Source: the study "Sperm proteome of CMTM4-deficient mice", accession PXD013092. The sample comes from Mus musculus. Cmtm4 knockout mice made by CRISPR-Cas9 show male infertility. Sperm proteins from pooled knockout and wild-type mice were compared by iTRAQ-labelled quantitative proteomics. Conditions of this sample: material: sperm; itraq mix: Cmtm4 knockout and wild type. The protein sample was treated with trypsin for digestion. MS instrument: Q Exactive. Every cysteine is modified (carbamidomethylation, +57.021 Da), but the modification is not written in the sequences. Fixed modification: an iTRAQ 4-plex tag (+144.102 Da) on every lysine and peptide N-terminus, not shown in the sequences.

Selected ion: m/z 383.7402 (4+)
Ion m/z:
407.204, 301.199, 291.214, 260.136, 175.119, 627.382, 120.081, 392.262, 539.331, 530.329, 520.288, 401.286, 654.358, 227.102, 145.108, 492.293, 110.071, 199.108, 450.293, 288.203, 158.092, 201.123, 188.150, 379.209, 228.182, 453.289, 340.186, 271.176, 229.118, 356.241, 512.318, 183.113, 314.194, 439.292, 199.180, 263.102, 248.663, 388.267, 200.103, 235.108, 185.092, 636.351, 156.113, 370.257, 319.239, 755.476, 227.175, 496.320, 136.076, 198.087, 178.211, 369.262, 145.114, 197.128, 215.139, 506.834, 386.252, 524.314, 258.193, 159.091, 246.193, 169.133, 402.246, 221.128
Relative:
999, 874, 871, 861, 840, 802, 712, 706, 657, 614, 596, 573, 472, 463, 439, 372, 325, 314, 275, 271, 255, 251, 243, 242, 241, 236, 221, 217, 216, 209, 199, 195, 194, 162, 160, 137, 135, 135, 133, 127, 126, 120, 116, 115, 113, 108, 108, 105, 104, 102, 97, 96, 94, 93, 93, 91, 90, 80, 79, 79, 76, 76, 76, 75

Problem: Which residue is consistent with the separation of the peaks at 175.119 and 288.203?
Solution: The two peaks differ by 113.084; this matches leucine or isoleucine (L/I), residue mass 113.084.

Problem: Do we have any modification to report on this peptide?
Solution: No, none.

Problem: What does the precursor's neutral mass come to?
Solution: 1530.932 Da, obtained as 4 × (m/z − 1.00728).

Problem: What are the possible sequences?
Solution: DFLLKPELLR
Est. probability: 0.99

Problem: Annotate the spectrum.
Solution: {"175.119": "y1 +R", "288.203": "y2 +L", "401.286": "y3 +L", "530.329": "y4 +E", "627.382": "y5 +P", "314.194": "y5^2+", "450.293": "y6^2+ +K", "506.834": "y7^2+ +L", "260.136": "b1 +D", "407.204": "b2 +F", "520.288": "b3 +L", "453.289": "b5^2+ +LK", "158.092": "y1-NH3", "271.176": "y2-NH3", "512.318": "y4-H2O", "379.209": "a2", "492.293": "a3", "199.108": "int. PE-CO", "199.180": "int. LL-CO", "227.102": "int. PE", "227.175": "int. LL", "340.186": "int. PEL", "370.257": "int. KP", "120.081": "imm(F)", "145.108": "tag ion"}

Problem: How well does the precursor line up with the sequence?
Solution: The theoretical m/z is 383.7417, which gives an error of -3.9 ppm.